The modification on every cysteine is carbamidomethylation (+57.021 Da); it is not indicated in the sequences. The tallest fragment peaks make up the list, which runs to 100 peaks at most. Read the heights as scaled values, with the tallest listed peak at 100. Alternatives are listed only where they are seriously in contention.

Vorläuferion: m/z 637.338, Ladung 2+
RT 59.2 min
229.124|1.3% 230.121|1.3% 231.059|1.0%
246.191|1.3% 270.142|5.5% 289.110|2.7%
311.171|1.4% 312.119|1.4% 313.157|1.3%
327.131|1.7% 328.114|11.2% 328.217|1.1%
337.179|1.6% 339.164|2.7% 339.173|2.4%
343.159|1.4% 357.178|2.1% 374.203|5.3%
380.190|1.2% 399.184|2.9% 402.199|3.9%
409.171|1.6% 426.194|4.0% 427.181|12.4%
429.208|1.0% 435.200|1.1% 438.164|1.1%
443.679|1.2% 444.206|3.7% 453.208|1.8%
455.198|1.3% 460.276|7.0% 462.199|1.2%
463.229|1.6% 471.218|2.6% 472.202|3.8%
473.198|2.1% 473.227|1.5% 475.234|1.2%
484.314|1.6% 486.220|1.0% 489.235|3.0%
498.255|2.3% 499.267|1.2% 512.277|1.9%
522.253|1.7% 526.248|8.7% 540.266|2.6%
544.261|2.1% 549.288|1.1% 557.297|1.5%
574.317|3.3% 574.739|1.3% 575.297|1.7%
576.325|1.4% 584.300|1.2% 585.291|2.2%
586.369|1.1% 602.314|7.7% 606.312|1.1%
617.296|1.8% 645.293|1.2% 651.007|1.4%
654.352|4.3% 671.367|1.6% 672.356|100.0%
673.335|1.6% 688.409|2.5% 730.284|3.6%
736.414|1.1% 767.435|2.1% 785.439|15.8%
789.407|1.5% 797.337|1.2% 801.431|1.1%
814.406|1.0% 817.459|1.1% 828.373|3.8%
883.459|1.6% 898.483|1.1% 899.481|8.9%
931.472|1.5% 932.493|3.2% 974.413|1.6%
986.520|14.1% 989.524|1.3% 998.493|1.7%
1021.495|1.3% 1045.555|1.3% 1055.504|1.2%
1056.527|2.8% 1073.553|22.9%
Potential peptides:
* SLSSNIPN[Deamidated]DVVK | very strong
Organism: Schizosaccharomyces pombe
Neutral mass: 1272.661 Da
Residues the ladder does not order: S1-L2, D9-K12
What each peak is:
mz,ion
231.059,int(N[Deamidated]D)
270.142,b(3)-H2O
328.114,int(PN[Deamidated]D)
328.217,y(3)-NH3
357.178,b(4)-H2O
402.199,int(LSSN)
427.181,int(PN[Deamidated]DV)
460.276,y(4)
471.218,b(5)-H2O
472.202,b(5)-NH3
489.235,b(5)
526.248,int(PN[Deamidated]DVV)
557.297,y(5)-H2O
574.317,a(6)
575.297,y(5)
584.300,b(6)-H2O
585.291,b(6)-NH3
602.314,b(6)
654.352,y(6)-H2O
672.356,y(6)
767.435,y(7)-H2O
785.439,y(7)
814.406,b(8)
899.481,y(8)
986.520,y(9)
1056.527,y(10)-NH3
1073.553,y(10)

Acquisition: Organism(s): Schizosaccharomyces pombe 927. Experimental condition: material: mitochondria; extract: anti-cMyc immunoprecipitate. The enzyme used for digestion was trypsin. The experiment used timsTOF Pro as its mass spectrometer.